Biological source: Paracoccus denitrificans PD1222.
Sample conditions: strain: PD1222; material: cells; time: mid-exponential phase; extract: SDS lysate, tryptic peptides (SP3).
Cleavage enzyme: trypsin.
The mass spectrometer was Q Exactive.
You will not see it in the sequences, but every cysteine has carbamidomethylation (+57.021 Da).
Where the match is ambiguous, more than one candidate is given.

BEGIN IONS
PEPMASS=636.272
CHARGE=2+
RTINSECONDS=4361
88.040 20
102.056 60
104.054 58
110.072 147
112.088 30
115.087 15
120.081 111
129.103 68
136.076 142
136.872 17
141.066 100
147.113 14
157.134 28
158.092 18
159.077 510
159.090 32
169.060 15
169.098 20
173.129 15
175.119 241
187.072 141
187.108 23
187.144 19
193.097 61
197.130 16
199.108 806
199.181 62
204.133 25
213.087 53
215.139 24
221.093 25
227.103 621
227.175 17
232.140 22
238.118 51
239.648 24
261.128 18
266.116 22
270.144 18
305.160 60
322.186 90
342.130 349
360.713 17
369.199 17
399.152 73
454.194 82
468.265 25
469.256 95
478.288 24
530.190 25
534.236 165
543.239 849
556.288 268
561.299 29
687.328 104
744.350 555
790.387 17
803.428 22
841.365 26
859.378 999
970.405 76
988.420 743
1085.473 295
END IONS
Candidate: DAPEDGMSFFR (99%)
Molecular formula: C55H78N14O19S
Matched intensity: 85%
Bond coverage: 9 of 10
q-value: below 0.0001
Source protein: Hypotaurine/taurine--pyruvate aminotransferase (hpa/tpa, A1B9Z3)
Taxon: Paracoccus denitrificans
Neutral mass: 1270.529 Da
Order taken from the database: D1-A2
What each peak is: 859.378: y7 | 543.239: y9++ | 199.108: int(PE-CO) | 988.420: y8 | 227.103: int(PE) | 744.350: y6 | 159.077: a2 | 342.130: int(PED) | 1085.473: y9 | 556.288: y4 | 175.119: y1 | 534.236: y9-H2O++ | 187.072: b2 | 120.081: imm(F) | 687.328: y5 | 469.256: y3 | 322.186: y2 | 970.405: y8-H2O | 399.152: int(PEDG) | 102.056: imm(E) | 305.160: y2-NH3 | 104.054: imm(M) | 112.088: imm(R-NH3) | 841.365: y7-H2O | 530.190: int(PEDGM) | 266.116: b3-H2O | 88.040: a1 | 169.098: int(AP) | 158.092: y1-NH3 | 169.060: b2-H2O